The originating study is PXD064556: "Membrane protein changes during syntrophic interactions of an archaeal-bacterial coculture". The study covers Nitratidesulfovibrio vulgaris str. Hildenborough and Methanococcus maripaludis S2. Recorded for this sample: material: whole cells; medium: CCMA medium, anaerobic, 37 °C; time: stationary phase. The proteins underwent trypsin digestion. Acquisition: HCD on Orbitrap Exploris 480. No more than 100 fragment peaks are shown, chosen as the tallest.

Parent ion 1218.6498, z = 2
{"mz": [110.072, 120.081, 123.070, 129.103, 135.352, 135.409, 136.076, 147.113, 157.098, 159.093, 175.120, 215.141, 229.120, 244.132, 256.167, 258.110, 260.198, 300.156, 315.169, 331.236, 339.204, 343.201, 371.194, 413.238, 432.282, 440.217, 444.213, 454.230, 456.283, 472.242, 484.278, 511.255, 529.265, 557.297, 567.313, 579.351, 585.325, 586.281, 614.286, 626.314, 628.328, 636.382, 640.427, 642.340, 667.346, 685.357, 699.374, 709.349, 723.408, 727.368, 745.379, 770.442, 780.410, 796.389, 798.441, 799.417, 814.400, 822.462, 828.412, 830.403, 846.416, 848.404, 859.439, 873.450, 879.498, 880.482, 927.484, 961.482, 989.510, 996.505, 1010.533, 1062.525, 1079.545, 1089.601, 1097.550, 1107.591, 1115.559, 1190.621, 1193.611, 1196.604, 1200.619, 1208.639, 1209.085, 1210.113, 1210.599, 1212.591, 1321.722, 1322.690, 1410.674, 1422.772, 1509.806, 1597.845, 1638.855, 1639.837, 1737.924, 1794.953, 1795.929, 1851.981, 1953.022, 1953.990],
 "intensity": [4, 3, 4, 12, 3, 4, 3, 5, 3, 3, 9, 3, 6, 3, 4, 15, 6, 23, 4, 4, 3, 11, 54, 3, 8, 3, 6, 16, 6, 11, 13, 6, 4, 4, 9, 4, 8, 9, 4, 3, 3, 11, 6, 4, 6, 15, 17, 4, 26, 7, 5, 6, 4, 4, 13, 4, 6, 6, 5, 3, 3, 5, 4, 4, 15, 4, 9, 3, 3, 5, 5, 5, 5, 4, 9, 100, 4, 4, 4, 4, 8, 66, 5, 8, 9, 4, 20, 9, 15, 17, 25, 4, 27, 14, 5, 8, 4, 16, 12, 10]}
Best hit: IDAAITGGVESTITPMGVSGFTALK (prob. 99%)
PTMs: none | Chemical formula: C107H178N26O36S | Share of listed intensity explained: 68% | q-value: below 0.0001 | Source protein: 3-oxoacyl-[acyl-carrier-protein] synthase 2 (fabF, Q72CS9) | Species: Nitratidesulfovibrio vulgaris | Neutral mass: 2435.285 Da | Residues the ladder does not order: I1-D2, G17-V18
Labelled peaks:
  120.081 immonium F
  129.103 y1-H2O
  147.113 y1
  157.098 int. GV
  215.141 int. IT
  229.120 b2
  244.132 int. GVS
  256.167 int. AAI
  258.110 int. DAA
  260.198 y2
  300.156 b3
  315.169 int. TGGV
  331.236 y3
  343.201 a4
  371.194 b4
  413.238 int. TITP
  432.282 y4
  456.283 a5
  484.278 b5
  567.313 b6-H2O
  579.351 y5
  585.325 b6
  636.382 y6
  642.340 b7
  699.374 b8
  723.408 y7
  770.442 a9
  798.441 b9
  879.498 y9
  927.484 b10
  996.505 b11-H2O
  1010.533 y10
  1097.550 b12-H2O
  1107.591 y11
  1115.559 b12
  1190.621 y12-H2O
  1208.639 y12
  1210.113 precursor-NH3^2
  1321.722 y13
  1422.772 y14
  1509.806 y15
  1638.855 y16
  1737.924 y17
  1794.953 y18
  1851.981 y19
  1953.022 y20